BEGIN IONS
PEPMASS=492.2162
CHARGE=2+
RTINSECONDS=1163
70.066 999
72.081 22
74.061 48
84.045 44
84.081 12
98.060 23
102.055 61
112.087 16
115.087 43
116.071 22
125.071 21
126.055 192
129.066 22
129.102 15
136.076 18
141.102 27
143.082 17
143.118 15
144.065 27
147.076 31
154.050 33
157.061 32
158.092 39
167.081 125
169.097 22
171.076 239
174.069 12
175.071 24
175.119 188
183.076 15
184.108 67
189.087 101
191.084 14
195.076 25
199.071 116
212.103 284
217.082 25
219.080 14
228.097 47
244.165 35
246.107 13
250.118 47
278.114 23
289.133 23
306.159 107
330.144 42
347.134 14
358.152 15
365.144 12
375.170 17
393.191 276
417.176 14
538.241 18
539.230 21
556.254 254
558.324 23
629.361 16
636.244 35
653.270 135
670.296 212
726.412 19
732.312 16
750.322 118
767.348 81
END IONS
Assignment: ESPNYSMR
P(correct): 0.99
Elemental formula: C40H62N12O15S | Calculated monoisotopic mass: 982.4178 Da | Mass error: +0.0 ppm | Bond coverage: 6 of 7 | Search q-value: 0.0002 | From protein: Inosine-5'-monophosphate dehydrogenase (guaB, A0A0B6AHX8) | Measured neutral mass: 982.418 Da | Residues whose order the peaks leave open: E1-S2
Fragment ions:
imm. P 70.066
imm. E-H2O 84.045
a1 102.055
imm. R-NH3 112.087
imm. Y 136.076
y1-NH3 158.092
y1 175.119
internal PN-CO 184.108
a2 189.087
internal SM-CO 191.084
b2-H2O 199.071
internal PN 212.103
b2 217.082
internal SM 219.080
internal NY-CO 250.118
internal NY 278.114
y2-NH3 289.133
y2 306.159
internal NYS-H2O 347.134
internal NYS 365.144
y6-H2O++ 375.170
y3 393.191
y4-H2O 538.241
y4-NH3 539.230
y4 556.254
y5-NH3 653.270
y5 670.296
y6-NH3 750.322
y6 767.348
Probably mixed in: SSAVTSGGTPAAATAPK, charge 3, m/z 491.92; its peaks: b2 175.071, y2 244.165, b3 246.107, y6 558.324, y7 629.361, y8 726.412

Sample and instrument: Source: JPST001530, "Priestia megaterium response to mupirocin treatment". Source species: Priestia megaterium NBRC 15308 = ATCC 14581. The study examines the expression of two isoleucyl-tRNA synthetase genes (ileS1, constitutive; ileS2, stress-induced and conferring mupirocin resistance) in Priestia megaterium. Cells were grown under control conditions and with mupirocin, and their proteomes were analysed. Proteomic analysis of Priestia megaterium cells on a Q Exactive mass spectrometer. The sample: strain: NBRC 15308 (ATCC 14581). For digestion, trypsin was used. The mass spectrometer used for acquisition was Q Exactive.